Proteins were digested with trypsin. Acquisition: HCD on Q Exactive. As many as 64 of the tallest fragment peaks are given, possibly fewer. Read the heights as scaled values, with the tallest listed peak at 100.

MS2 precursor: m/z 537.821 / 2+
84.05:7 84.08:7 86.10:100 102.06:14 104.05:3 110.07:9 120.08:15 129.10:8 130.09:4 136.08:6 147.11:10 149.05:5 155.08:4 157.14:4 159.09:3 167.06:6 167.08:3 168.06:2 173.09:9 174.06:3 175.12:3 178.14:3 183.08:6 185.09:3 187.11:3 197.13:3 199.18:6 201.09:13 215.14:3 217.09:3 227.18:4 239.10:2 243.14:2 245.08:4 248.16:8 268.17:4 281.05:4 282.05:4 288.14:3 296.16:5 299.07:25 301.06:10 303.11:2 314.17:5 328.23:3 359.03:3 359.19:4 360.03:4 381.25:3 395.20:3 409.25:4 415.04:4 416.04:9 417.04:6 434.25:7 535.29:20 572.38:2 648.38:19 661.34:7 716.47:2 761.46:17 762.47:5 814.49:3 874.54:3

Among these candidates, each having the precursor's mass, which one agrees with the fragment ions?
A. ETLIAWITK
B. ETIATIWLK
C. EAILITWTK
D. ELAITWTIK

C - EAILITWTK.

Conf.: 0.99
Annotated peaks: y1 (147.11), y2 (248.16), y3 (434.25), y4 (535.29), y5 (648.38), y6 (761.46), y7 (874.54), b2 (201.09), b3 (314.17), y1-H2O (129.10), y1-NH3 (130.09), b2-H2O (183.08), b3-H2O (296.16), b4-H2O (409.25), a1 (102.06), a2 (173.09), int IT-H2O (197.13), int IL-CO (199.18), int IT (215.14), int IL (227.18), int TW (288.14), int LIT (328.23), imm(E-H2O) (84.05), imm(K-NH3) (84.08), imm(L/I) (86.10), imm(W) (159.09)